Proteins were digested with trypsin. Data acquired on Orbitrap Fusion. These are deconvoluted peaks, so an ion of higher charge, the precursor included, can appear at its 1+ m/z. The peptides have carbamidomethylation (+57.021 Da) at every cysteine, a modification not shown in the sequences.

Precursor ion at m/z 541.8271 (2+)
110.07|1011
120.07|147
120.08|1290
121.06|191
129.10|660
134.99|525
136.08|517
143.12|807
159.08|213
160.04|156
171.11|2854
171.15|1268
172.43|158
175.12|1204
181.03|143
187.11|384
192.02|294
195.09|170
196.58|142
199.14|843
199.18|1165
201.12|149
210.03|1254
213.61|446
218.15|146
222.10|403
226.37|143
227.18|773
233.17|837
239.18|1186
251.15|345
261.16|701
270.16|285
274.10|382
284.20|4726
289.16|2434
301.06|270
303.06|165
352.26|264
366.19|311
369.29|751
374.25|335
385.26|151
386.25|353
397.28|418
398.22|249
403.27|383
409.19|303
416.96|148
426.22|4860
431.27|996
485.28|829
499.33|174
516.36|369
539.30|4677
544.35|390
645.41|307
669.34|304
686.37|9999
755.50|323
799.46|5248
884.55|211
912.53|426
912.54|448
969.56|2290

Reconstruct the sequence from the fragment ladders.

Neutral precursor mass: 1081.640 Da, from m/z 541.8271 at charge 2+.

Take water plus a proton (19.018) as the start and read the y series from the C-terminus:
y1 175.12: +156.10 = R
y? 289.16: +114.04 = perhaps N, or G + G
y? 426.22: +137.06 = H
y? 539.30: +113.08 = L/I
y? 686.37: +147.07 = F
y? 799.46: +113.09 = L/I
y? 912.54: +113.08 = L/I
y? 969.56: +57.02 = G
Subtracting the last y ion from MH+: 113.09 = L/I

The b ions, taken from the N-terminus, build up from a proton (1.007):
b2 171.11: +170.10 = possibly A + V, or G + L/I (order not shown)
b3 284.20: +113.09 = L/I
b4 397.28: +113.08 = L/I
b5 544.35: +147.07 = F

That gives LGLLFLH(114.04 Da)R; these steps do not settle the rest. I and L are not distinguished.

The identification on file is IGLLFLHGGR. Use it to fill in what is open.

Gap 114.04 -> GG (114.043)
Total: 1081.640 Da calculated, 1081.640 Da from the precursor.

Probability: 99%
Assignments:
y6	686.37
y7	799.46
y4	426.22
b3	284.20
y5	539.30
b2	171.11
y3	289.16
y9	969.56
immonium F	120.08
y1	175.12
int(LL-CO)	199.18
immonium H	110.07
int(GLLF)	431.27
int(LF-CO)	233.17
y9++	485.28
a2	143.12
int(LL)	227.18
a4	369.29
int(LF)	261.16
y8	912.54
b4	397.28
b5	544.35
a5	516.36
int(LH)	251.15
int(LLF)	374.25
y6-NH3	669.34
y4-NH3	409.19
y5++	270.16
int(FLH)	398.22
int(HG)	195.09